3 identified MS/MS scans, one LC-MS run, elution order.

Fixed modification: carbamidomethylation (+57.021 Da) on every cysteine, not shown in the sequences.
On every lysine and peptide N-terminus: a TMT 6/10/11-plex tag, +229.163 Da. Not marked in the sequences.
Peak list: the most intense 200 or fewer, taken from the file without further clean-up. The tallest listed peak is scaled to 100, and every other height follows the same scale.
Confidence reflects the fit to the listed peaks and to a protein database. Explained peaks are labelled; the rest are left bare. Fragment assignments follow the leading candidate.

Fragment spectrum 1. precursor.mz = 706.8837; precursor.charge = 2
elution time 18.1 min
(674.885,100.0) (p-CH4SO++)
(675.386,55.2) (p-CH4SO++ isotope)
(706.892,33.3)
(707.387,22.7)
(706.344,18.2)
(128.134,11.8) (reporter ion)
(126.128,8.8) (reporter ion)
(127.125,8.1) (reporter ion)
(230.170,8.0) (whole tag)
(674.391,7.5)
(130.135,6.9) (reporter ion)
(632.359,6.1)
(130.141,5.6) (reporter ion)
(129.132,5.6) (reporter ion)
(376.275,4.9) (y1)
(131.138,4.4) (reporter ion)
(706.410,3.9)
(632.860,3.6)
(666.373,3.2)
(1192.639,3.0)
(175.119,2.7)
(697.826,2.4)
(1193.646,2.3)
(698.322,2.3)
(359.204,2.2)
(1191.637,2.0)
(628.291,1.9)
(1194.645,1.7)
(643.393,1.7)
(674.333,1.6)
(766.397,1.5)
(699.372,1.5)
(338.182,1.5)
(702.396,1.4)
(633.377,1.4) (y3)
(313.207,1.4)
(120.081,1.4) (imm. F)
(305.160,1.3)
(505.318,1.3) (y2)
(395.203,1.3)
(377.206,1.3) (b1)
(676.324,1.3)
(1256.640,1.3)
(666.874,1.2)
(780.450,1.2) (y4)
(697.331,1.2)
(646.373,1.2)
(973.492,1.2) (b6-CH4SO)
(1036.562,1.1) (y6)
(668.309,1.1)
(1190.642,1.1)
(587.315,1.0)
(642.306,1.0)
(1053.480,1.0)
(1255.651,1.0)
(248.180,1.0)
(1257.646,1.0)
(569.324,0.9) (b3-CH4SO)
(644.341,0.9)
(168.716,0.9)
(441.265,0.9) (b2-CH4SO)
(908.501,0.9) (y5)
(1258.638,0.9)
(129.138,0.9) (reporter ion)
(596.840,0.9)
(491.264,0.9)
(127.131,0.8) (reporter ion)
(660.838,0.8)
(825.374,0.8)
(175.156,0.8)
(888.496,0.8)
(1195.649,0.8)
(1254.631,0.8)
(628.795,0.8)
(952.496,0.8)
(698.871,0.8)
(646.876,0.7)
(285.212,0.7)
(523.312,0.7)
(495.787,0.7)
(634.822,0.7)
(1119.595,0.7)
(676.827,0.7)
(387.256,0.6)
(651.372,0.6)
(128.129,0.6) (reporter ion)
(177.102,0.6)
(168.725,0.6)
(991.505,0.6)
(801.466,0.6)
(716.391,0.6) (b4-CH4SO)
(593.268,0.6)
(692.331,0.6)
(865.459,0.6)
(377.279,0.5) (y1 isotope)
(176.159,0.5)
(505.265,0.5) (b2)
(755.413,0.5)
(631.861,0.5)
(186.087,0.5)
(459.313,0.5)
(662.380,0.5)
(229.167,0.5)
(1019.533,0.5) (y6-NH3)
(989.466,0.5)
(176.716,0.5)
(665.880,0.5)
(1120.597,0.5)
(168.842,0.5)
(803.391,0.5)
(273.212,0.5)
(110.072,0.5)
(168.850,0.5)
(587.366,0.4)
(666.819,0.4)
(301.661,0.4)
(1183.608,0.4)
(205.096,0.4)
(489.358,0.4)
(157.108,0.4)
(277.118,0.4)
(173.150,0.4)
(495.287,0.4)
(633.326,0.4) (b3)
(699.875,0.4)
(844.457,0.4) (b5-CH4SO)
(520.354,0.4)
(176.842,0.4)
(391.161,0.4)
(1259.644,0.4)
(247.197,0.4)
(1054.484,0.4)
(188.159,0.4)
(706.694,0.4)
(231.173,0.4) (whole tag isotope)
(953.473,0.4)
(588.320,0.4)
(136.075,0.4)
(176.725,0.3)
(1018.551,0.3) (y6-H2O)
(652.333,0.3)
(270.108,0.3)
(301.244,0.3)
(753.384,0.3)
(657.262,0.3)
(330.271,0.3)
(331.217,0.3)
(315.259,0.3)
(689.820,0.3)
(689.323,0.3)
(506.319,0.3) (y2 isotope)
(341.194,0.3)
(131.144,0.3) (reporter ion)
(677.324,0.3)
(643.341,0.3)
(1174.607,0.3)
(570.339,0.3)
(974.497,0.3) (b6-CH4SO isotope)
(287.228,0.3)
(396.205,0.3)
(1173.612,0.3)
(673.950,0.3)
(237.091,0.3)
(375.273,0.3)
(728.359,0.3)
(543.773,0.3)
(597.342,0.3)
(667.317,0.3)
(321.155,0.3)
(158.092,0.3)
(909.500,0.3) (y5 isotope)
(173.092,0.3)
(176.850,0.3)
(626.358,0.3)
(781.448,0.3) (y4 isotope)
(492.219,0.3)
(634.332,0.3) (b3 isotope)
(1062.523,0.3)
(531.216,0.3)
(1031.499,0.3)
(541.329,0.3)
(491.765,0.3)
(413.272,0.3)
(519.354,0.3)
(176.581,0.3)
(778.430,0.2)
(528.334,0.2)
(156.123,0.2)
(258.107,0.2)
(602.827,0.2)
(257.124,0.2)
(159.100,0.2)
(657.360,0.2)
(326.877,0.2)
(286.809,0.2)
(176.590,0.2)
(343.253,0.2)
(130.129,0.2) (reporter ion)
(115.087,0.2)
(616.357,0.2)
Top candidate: M[Oxidation]QQFQEK (very likely, 90%)
Share of listed intensity explained: 54%
Protein: OmpH family outer membrane protein (DQK91_20255, A0A6P1ZAS1)

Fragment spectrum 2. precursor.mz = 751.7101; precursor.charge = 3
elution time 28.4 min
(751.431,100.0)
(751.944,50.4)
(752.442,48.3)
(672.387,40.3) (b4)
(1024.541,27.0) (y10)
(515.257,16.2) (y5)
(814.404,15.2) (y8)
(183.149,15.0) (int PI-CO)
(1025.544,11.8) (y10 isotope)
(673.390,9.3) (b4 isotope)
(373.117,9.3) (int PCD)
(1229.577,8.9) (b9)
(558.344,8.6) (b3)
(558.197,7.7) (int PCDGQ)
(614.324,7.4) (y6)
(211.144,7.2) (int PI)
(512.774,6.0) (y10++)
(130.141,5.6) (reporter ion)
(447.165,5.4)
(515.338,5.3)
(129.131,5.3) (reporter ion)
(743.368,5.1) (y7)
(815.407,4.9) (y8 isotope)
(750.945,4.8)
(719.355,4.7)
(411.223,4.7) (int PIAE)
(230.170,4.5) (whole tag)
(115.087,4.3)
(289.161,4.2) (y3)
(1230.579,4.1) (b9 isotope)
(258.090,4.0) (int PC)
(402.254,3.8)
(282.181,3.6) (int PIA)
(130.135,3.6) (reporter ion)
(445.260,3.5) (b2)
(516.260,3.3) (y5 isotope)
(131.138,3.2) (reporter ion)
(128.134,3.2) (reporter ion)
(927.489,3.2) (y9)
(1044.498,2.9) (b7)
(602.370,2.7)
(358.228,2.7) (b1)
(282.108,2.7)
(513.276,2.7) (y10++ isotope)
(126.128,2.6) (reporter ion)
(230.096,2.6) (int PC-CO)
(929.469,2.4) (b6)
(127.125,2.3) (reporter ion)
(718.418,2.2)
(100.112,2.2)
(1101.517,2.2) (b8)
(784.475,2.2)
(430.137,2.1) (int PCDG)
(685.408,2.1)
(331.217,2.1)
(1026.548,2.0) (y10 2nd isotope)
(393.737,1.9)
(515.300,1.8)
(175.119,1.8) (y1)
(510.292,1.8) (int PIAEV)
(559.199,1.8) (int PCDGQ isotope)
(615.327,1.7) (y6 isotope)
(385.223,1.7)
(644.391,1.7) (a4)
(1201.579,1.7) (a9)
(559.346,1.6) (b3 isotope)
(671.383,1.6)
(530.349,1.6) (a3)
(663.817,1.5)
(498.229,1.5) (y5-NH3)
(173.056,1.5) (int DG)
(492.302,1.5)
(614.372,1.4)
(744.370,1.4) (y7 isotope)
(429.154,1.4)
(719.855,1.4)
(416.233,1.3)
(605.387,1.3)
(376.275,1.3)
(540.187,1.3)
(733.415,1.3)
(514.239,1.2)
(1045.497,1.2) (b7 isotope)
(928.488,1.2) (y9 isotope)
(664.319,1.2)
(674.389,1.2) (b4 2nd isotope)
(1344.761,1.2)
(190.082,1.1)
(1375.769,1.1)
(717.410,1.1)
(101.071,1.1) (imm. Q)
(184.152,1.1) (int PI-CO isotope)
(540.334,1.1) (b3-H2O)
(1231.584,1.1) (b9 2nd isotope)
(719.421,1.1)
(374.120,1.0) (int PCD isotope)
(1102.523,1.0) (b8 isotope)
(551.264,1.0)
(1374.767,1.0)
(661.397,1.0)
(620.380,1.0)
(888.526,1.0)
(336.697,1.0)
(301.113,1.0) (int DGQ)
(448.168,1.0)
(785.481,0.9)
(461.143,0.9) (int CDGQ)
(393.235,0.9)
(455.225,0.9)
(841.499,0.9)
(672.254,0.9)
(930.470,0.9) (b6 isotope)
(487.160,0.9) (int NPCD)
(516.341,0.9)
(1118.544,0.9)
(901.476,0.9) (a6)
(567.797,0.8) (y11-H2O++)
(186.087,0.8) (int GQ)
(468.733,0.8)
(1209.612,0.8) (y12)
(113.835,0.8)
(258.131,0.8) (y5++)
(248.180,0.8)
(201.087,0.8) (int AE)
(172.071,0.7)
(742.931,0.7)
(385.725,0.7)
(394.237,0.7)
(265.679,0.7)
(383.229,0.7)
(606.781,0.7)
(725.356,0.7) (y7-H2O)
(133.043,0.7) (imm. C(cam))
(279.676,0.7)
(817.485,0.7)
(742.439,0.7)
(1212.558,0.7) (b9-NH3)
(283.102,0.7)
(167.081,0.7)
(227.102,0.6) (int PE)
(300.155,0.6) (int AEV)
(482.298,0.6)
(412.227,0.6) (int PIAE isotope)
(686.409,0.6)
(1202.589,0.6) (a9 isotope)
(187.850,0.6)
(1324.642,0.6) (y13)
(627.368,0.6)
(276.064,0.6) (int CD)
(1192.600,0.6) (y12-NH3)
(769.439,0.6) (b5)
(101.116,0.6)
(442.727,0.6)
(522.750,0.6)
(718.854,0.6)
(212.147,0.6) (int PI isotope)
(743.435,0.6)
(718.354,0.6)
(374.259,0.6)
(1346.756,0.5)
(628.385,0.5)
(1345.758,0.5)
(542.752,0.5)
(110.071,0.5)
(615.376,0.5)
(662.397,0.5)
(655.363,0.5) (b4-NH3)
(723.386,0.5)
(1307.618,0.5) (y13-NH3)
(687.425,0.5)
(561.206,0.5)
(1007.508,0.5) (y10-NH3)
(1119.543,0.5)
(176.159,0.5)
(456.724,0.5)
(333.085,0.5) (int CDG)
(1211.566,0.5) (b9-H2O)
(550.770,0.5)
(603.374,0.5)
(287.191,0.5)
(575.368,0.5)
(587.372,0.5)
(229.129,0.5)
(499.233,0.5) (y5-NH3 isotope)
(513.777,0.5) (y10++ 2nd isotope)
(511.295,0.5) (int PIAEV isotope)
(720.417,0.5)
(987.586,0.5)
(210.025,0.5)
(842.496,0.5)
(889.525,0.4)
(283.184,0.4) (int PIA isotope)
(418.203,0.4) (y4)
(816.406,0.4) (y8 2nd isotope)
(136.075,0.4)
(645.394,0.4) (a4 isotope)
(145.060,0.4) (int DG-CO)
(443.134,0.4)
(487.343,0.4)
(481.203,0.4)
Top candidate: QSINPCDGQPIAEVPEGGR (near certain, 99%)
Share of listed intensity explained: 51%
Protein: Betaine-aldehyde dehydrogenase (betB, A0ABX6NKS1)

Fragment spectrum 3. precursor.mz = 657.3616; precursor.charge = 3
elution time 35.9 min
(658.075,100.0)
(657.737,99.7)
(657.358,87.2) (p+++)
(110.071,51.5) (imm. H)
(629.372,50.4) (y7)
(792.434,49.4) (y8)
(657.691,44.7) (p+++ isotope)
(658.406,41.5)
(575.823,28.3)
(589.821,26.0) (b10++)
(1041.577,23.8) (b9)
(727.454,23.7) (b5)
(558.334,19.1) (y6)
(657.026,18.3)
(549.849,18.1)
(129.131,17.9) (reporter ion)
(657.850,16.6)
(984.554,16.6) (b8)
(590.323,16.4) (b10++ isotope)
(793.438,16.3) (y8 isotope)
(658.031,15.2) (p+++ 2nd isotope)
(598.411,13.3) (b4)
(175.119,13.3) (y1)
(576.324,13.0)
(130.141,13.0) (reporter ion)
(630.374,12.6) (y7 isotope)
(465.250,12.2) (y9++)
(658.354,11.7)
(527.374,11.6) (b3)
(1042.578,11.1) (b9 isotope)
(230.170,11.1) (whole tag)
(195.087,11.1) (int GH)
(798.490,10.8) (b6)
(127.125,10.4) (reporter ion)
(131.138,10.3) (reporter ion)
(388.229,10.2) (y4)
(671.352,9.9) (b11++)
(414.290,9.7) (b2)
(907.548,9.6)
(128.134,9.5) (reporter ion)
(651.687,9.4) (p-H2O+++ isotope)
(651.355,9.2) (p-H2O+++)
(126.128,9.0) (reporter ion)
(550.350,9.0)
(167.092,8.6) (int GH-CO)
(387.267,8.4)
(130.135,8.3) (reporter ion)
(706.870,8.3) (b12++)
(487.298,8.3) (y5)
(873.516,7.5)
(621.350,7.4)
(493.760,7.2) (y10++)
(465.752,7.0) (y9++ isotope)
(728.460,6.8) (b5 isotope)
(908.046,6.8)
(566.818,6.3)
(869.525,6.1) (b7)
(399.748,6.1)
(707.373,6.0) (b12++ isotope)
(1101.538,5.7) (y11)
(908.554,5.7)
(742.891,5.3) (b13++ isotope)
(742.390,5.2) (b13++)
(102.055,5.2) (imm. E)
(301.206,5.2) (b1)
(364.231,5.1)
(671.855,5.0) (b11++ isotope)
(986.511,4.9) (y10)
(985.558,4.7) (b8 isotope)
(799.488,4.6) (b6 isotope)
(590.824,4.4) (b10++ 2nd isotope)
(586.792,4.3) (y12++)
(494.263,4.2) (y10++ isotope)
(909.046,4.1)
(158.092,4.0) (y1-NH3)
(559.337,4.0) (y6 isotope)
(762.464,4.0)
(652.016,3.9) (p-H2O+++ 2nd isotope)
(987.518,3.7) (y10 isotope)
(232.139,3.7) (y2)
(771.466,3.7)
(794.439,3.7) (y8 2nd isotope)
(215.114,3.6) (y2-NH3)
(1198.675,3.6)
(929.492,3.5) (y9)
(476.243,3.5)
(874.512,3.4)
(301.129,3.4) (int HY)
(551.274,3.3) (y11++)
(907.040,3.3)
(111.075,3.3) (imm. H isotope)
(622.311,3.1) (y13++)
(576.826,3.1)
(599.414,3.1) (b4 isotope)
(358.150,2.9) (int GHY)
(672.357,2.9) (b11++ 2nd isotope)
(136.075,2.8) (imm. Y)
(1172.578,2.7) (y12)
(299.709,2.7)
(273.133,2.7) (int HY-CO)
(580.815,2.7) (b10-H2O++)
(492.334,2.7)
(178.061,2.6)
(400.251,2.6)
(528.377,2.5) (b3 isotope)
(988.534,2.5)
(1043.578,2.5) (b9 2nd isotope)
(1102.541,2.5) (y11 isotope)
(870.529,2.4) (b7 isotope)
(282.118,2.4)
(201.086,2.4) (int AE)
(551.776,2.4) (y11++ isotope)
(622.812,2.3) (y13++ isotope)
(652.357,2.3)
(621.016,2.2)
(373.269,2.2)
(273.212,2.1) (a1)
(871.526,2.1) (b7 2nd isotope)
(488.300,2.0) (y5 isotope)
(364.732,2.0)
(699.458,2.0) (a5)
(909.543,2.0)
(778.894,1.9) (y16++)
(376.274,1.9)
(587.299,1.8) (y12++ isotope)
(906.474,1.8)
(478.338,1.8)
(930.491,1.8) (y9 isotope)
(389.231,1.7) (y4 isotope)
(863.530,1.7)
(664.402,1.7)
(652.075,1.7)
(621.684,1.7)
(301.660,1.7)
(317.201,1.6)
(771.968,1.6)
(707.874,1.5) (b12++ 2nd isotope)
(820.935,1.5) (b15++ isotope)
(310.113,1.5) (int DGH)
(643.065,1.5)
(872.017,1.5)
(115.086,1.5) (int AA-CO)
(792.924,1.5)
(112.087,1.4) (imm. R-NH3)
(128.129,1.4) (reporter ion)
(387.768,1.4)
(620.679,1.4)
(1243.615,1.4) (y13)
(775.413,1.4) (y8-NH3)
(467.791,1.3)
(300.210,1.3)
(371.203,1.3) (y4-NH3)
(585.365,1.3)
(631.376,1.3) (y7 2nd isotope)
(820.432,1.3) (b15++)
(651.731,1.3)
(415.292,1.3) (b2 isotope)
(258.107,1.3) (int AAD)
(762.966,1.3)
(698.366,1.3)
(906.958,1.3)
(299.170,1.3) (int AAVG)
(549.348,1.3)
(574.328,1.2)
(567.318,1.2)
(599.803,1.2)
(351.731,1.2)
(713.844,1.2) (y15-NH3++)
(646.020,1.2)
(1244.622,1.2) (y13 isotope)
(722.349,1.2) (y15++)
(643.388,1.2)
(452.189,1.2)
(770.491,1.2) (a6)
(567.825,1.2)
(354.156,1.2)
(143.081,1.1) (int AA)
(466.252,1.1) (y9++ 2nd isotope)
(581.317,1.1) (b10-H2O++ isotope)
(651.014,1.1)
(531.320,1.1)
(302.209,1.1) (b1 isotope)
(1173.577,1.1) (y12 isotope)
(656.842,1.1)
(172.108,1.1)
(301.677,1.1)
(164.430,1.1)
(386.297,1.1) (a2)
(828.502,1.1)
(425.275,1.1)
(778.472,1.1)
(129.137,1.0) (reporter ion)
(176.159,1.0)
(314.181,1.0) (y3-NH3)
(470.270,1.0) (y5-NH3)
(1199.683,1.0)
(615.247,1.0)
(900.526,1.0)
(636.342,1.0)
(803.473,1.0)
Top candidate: AILAEAADGHYAAVGVGR (near certain, 99%)
Share of listed intensity explained: 63%
Protein: Universal stress protein (DQK91_17600, A0A6P1ZC84)

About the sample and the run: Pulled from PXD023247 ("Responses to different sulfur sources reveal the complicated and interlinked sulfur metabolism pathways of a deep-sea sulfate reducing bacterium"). The biological source of the sample is Oceanidesulfovibrio marinus. Experimental condition: run type: fraction series; strain: CS1; material: cells. The enzyme used for digestion was trypsin. The spectra come from Q Exactive Plus, and fragmentation was by HCD.